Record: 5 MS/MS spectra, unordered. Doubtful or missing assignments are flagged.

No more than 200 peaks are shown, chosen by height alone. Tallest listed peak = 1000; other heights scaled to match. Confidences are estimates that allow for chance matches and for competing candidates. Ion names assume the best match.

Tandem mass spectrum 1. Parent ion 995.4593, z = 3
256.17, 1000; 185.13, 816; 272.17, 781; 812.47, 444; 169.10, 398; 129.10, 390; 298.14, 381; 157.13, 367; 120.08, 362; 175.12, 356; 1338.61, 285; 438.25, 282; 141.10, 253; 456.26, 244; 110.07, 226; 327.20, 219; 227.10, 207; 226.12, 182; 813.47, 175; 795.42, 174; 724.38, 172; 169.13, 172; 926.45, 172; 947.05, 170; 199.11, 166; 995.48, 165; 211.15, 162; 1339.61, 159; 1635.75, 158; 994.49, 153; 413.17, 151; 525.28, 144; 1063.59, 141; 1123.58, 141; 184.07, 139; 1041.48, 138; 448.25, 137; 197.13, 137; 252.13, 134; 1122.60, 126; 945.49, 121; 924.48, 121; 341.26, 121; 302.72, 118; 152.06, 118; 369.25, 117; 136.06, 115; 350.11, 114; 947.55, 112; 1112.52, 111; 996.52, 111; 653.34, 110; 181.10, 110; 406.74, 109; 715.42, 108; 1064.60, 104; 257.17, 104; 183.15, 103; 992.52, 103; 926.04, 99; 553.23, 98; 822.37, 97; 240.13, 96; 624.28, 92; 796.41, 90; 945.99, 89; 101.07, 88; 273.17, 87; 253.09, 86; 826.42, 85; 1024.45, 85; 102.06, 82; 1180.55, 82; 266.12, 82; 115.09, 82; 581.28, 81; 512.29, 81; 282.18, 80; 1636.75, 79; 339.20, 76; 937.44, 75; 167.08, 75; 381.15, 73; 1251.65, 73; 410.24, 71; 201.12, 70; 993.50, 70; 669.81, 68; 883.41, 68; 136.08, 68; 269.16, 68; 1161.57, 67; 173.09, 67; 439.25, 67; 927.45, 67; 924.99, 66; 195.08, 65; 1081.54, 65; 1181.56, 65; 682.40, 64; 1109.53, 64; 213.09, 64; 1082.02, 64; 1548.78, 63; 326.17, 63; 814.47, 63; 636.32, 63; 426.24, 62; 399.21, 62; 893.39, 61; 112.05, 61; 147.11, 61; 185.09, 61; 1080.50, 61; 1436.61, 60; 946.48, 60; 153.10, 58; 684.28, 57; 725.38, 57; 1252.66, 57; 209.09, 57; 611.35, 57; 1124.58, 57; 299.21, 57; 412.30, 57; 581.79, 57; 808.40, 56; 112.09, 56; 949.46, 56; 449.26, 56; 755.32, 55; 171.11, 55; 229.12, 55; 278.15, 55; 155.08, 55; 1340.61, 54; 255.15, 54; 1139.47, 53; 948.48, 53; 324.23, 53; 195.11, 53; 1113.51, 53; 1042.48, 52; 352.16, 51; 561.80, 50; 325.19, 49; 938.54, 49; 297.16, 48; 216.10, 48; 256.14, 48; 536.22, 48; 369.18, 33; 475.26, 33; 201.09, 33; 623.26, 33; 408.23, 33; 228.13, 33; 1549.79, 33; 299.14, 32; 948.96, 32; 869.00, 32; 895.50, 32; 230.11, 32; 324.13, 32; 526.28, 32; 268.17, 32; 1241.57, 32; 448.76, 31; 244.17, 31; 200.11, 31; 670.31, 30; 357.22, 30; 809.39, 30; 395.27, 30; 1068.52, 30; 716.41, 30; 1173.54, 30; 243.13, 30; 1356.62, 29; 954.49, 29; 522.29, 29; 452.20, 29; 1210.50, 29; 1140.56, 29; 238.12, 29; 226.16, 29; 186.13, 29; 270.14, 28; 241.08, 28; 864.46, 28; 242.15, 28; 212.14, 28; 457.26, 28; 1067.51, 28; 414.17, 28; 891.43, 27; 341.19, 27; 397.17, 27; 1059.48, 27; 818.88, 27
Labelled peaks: immonium Q = 101.07 | immonium E = 102.06 | immonium H = 110.07 | immonium R-NH3 = 112.09 | internal PA-CO = 141.10 | internal AT-H2O = 155.08 | a2 = 157.13 | internal PS-H2O = 167.08 | internal PA = 169.10 | internal AT = 173.09 | y1 = 175.12 | internal PS = 185.09 | b2 = 185.13 | b2+i = 186.13 | internal EP-CO = 199.11 | internal AE = 201.09 | internal EP-H2O = 209.09 | internal KP = 226.16 | internal EP = 227.10 | internal DH = 253.09 | y2-NH3 = 255.15 | b3 = 256.17 | b3+i = 257.17 | internal HQ = 266.12 | y2 = 272.17 | y2+i = 273.17 | internal PAE = 298.14 | internal PAE+i = 299.14 | internal ADH = 324.13 | internal AALA = 327.20 | y3-H2O = 341.19 | a4 = 341.26 | b4 = 369.25 | internal DHQ = 381.15 | internal PEAD = 413.17 | internal PEAD+i = 414.17 | internal KPAE = 426.24 | y4-H2O = 438.25 | y4-H2O+i = 439.25 | y4 = 456.26 | y4+i = 457.26 | y5-H3PO4 = 525.28 | y5-H3PO4+i = 526.28 | y5 = 623.26 | y6-H3PO4 = 653.34 | y13-H3PO4²⁺ = 669.81 | y13-H3PO4²⁺+i = 670.31 | y7-H3PO4 = 724.38 | y7-H3PO4+i = 725.38 | y8-H3PO4 = 795.42 | y8-H3PO4+i = 796.41 | b9 = 864.46 | y8 = 893.39 | y9-H3PO4 = 926.45 | y9-H3PO4+i = 927.45 | b10 = 992.52 | y10-H3PO4 = 1041.48 | y10-H3PO4+i = 1042.48 | y20-H3PO4²⁺ = 1080.50 | b21²⁺ = 1082.02 | y11-H3PO4 = 1112.52 | y11-H3PO4+i = 1113.51 | y10 = 1139.47 | y22-H3PO4²⁺ = 1173.54 | y11 = 1210.50 | y12-H3PO4 = 1241.57 | b12 = 1251.65 | b12+i = 1252.66 | y13-H3PO4 = 1338.61 | y13-H3PO4+i = 1339.61 | y13-H3PO4+2i = 1340.61 | b15 = 1548.78 | b15+i = 1549.79 | y16-H3PO4 = 1635.75 | y16-H3PO4+i = 1636.75
Assignment: LAALATADHQMKPAEPEADMAAQS[Phospho]PSPR
Confidence: 80%
Also possible: LAALATADHQMKPAEPEADMAAQSPS[Phospho]PR 20%
Protein: DUF4045 domain-containing protein (NCU00219, Q7RXK8)

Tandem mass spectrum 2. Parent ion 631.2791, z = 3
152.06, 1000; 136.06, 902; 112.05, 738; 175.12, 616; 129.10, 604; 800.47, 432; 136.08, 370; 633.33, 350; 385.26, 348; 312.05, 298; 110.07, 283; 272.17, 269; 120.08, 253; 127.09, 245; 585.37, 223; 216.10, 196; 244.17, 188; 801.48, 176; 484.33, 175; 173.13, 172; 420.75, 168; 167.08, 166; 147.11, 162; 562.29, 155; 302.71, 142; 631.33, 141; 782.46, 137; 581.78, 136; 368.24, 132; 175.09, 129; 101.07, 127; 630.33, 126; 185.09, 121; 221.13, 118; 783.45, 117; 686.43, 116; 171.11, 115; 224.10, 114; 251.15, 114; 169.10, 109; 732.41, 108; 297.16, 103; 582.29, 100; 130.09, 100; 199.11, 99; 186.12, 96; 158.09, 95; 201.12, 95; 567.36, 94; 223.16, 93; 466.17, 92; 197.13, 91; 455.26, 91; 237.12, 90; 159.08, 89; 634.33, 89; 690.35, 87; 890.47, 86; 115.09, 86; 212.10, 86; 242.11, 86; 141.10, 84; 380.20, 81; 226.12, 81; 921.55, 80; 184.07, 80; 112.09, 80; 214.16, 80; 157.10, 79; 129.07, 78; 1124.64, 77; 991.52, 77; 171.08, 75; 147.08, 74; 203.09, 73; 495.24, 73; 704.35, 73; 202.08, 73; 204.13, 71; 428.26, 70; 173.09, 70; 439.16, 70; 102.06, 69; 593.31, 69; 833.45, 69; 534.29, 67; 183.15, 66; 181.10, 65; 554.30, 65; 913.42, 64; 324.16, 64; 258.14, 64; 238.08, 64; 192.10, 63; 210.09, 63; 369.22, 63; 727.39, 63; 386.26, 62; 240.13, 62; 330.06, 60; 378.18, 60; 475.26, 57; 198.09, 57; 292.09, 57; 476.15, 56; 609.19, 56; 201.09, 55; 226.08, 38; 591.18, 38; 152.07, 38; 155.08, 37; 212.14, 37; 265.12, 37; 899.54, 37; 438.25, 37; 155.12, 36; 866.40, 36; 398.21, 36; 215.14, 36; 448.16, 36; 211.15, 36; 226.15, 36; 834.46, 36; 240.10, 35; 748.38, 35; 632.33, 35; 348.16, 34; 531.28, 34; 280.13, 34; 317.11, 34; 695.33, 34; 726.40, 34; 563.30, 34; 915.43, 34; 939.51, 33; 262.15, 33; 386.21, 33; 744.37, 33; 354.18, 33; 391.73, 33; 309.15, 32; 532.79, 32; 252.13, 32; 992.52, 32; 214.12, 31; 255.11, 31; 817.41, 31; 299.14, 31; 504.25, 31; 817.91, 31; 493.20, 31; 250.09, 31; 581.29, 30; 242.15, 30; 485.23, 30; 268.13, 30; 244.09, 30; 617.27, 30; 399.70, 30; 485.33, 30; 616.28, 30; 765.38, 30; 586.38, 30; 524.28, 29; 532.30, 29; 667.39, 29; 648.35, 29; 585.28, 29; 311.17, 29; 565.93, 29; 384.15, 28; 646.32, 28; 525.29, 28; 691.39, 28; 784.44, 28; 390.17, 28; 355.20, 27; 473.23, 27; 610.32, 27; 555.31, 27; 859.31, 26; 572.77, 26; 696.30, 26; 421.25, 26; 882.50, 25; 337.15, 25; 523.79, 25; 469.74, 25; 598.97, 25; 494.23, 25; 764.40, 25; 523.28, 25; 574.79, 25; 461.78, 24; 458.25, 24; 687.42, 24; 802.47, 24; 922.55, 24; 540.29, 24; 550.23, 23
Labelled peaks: immonium Q = 101.07 | immonium R-NH3 = 112.09 | y1-NH3 = 158.09 | y1 = 175.12 | y3 = 385.26 | y3+i = 386.26 | y7-H2O²⁺ = 391.73 | y4 = 484.33 | y4+i = 485.33 | y5-H2O = 567.36 | y5 = 585.37 | y5+i = 586.38 | b6-H3PO4 = 609.19 | y7-H2O = 782.46 | y7-NH3 = 783.45 | y7 = 800.47 | y7+i = 801.48 | y8 = 899.54
Assignment: S[Phospho]S[Phospho]TGVDGQTVNTTVPIR
Confidence: 25%
Also possible: SS[Phospho]T[Phospho]GVDGQTVNTTVPIR 20%; S[Phospho]ST[Phospho]GVDGQTVNTTVPIR 15%; SS[Phospho]TGVDGQT[Phospho]VNTTVPIR 15%

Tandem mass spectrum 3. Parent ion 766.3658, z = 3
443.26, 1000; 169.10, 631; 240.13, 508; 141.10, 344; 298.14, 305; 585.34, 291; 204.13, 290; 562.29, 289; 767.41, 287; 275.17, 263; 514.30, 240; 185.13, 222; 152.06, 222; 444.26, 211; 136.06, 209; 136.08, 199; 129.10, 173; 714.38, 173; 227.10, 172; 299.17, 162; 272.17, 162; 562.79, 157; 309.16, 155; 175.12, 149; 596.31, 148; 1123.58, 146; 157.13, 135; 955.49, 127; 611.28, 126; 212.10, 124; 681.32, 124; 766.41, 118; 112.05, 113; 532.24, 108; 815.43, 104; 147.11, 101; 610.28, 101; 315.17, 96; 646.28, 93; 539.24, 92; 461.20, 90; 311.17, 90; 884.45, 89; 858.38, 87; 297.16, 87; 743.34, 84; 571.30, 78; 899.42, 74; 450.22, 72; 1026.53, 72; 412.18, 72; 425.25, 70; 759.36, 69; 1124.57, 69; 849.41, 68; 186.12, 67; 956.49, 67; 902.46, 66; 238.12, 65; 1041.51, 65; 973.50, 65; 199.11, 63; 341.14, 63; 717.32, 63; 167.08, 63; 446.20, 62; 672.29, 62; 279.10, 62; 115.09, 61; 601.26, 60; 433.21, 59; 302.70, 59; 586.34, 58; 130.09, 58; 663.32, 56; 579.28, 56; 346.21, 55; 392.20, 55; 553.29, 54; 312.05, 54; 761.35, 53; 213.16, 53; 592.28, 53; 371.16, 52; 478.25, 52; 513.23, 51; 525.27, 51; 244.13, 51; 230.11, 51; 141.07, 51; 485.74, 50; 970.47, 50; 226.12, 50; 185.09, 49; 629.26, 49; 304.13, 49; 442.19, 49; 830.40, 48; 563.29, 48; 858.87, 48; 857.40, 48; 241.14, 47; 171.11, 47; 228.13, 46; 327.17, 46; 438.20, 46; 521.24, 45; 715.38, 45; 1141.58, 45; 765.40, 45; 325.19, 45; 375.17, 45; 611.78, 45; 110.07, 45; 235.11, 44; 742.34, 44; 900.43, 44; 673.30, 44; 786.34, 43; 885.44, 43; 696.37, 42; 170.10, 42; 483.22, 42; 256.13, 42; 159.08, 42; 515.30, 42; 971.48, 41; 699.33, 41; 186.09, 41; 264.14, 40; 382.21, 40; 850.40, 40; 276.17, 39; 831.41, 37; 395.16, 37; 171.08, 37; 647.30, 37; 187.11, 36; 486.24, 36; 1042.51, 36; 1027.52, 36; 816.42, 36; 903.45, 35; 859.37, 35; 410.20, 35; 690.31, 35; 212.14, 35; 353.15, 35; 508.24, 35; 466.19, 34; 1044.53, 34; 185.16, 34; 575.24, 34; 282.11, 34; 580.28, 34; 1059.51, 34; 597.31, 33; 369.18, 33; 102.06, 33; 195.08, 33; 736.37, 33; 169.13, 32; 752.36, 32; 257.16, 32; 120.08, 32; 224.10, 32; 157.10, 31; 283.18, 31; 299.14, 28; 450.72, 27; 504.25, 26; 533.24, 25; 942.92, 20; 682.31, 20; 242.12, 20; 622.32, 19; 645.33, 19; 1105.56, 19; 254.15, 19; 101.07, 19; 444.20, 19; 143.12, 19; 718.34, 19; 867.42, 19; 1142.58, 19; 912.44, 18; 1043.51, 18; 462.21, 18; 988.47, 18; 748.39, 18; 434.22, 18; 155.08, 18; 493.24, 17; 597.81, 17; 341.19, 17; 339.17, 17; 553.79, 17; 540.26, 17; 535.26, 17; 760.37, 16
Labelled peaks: immonium Q = 101.07 | y1-H2O = 129.10 | y1-NH3 = 130.09 | immonium Y = 136.08 | y1 = 147.11 | a2 = 171.11 | b2 = 199.11 | a3 = 299.17 | b3-H2O = 309.16 | b3 = 327.17 | b5 = 513.23 | y9-H2O²⁺ = 562.29 | y9-H2O²⁺+i = 562.79 | y9-H2O²⁺+2i = 563.29 | y9-H2O = 1123.58 | y9 = 1141.58 | y9+i = 1142.58
Assignment: TPQADISNVDDLY[Phospho]SQRPAVK
Confidence: 55%
Also possible: TPQADISNVDDLYS[Phospho]QRPAVK 35%
Protein: Uncharacterized protein (NCU02503, Q7SG62)

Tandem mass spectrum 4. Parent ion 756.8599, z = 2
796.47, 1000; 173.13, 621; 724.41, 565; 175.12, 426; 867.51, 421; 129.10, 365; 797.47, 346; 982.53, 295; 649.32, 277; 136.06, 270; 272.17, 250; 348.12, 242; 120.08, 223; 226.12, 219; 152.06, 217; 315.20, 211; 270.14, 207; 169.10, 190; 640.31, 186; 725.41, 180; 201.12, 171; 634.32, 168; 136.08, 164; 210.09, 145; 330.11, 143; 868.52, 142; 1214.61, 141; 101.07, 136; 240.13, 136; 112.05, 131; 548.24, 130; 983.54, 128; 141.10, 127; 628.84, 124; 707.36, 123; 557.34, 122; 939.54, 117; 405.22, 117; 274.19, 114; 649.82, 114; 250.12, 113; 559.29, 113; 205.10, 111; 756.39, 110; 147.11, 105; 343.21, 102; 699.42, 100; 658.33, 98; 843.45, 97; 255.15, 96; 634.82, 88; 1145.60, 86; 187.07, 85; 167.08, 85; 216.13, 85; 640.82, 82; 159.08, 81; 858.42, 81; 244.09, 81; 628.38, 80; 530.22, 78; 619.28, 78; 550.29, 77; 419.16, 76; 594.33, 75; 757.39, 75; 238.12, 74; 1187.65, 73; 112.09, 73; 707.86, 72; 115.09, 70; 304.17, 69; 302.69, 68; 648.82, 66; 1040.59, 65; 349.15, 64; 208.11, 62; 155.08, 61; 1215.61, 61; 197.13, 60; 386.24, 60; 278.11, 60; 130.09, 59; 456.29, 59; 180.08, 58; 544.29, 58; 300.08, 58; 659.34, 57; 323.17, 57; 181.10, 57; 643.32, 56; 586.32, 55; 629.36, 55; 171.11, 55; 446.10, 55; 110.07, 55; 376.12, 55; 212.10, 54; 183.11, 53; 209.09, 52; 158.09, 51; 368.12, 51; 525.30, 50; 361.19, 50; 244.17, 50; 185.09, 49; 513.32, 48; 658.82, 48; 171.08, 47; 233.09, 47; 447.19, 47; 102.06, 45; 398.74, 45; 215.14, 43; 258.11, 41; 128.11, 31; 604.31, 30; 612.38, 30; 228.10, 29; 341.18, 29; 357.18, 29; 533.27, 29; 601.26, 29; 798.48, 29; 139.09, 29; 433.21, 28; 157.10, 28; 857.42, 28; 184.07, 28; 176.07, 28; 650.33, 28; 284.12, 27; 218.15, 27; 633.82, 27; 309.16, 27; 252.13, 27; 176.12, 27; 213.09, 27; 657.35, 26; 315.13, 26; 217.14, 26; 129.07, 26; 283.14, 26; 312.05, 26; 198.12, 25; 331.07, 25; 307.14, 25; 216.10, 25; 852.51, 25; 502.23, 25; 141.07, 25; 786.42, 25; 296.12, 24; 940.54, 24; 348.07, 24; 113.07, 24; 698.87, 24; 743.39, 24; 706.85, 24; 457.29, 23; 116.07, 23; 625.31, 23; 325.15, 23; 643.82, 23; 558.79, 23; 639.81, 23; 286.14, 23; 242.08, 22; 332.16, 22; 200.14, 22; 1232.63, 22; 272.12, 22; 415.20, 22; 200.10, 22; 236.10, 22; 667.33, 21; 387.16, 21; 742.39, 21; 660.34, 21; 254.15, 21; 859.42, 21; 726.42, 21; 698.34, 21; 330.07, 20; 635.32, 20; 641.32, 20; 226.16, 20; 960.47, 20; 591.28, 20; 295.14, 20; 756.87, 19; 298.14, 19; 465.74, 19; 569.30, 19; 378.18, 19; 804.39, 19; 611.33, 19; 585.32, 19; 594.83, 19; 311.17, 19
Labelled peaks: immonium Q = 101.07 | immonium R-NH3 = 112.09 | immonium F = 120.08 | b2-H2O = 141.07 | y1-NH3 = 158.09 | b2 = 159.08 | y1 = 175.12 | y1+i = 176.12 | b3-H3PO4 = 228.10 | y4 = 513.32 | y10²⁺ = 594.33 | y11-H3PO4²⁺ = 628.84 | y6 = 724.41 | y6+i = 725.41 | y6+2i = 726.42 | y7 = 852.51 | y8 = 939.54 | y8+i = 940.54 | y9 = 1040.59 | y10 = 1187.65
Assignment: ASS[Phospho]FTSKPNPQLR
Confidence: 85%
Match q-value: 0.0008
Protein: Intermediate filament protein (NCU03937, Q7RZC0)
Residues whose order the peaks leave open: A1-S2, P8-N9, P10-L12

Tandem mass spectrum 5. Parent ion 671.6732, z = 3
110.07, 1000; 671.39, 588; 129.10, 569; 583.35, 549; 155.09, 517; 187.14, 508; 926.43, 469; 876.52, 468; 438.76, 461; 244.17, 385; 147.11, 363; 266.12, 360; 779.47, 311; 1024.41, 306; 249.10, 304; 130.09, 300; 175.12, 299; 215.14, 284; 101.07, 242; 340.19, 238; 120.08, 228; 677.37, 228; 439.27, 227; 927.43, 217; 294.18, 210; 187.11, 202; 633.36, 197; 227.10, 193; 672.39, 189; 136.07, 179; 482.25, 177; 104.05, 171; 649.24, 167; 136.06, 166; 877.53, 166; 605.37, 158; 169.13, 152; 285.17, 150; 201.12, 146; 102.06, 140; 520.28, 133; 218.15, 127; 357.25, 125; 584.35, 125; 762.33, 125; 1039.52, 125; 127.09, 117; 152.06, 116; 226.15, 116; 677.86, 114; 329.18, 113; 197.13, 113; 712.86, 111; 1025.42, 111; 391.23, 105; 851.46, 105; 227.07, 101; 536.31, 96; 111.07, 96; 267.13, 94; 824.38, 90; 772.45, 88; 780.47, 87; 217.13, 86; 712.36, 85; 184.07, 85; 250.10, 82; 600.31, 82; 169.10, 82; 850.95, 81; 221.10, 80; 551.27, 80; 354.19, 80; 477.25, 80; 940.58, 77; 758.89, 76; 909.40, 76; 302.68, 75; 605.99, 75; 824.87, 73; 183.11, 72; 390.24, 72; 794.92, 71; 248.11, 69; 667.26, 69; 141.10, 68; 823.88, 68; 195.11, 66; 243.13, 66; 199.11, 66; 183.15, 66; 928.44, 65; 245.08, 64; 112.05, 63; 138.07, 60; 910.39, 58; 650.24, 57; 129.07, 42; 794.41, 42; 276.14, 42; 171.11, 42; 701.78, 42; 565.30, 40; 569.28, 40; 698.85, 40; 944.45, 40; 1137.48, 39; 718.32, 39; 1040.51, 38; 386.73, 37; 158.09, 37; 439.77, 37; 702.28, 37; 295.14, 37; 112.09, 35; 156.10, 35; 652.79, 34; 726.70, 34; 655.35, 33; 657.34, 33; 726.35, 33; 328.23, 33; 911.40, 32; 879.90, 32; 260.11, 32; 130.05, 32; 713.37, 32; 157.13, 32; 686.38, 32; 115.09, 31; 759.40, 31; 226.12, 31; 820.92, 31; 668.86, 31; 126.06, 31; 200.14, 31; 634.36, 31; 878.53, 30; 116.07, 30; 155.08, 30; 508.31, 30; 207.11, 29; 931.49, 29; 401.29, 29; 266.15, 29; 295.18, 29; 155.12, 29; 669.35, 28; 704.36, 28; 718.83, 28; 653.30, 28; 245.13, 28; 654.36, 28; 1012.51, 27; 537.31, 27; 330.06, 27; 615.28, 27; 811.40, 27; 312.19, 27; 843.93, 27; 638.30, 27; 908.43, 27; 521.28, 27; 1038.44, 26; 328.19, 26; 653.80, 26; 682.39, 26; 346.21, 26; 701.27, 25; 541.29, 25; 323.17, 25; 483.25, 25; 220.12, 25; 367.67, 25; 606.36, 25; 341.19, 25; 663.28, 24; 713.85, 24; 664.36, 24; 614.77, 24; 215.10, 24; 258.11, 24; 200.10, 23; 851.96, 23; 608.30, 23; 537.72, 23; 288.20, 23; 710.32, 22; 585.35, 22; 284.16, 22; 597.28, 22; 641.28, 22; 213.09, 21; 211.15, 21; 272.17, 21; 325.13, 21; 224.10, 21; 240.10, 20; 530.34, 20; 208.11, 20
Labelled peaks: immonium Q = 101.07 | immonium E = 102.06 | immonium R-NH3 = 112.09 | y1-H2O = 129.10 | y1-NH3 = 130.09 | y1 = 147.11 | y2-H2O = 226.15 | y2 = 244.17 | b2 = 285.17 | internal PPV = 294.18 | internal PPV+i = 295.18 | b5-H2O²⁺ = 325.13 | internal QSI = 329.18 | internal PEL = 340.19 | b3-H3PO4 = 354.19 | y3 = 357.25 | y7²⁺ = 390.24 | internal PPVP = 391.23 | y8²⁺ = 438.76 | y8²⁺+i = 439.27 | y8²⁺+2i = 439.77 | b4-H3PO4 = 482.25 | b4-H3PO4+i = 483.25 | y14³⁺ = 521.28 | internal PVPEL = 536.31 | internal PVPEL+i = 537.31 | b5-H3PO4 = 569.28 | y5 = 583.35 | y5+i = 584.35 | y5+2i = 585.35 | internal PPVPEL = 633.36 | b5-H2O = 649.24 | b5-H2O+i = 650.24 | b5 = 667.26 | b6-H2O = 762.33 | y7 = 779.47 | y7+i = 780.47 | b7-H3PO4 = 811.40 | y8 = 876.52 | y8+i = 877.53 | y8+2i = 878.53 | b8-H3PO4 = 926.43 | b8-H3PO4+i = 927.43 | b8-H3PO4+2i = 928.44 | b8 = 1024.41 | b8+i = 1025.42 | b9-H3PO4 = 1039.52 | b9-H3PO4+i = 1040.51
Assignment: RQS[Phospho]QSIEDLPPVPELPK
Confidence: 95%
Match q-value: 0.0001
Protein: Uncharacterized protein (NCU02120, Q7SCY4)
Residues whose order the peaks leave open: R1-Q2, Q4-S5, I6-D8, P11-V12, P13-E14

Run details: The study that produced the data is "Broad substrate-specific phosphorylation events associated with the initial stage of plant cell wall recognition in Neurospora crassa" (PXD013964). Sample from Neurospora crassa. Protein digestion was performed with trypsin. Acquisition was done on Q Exactive.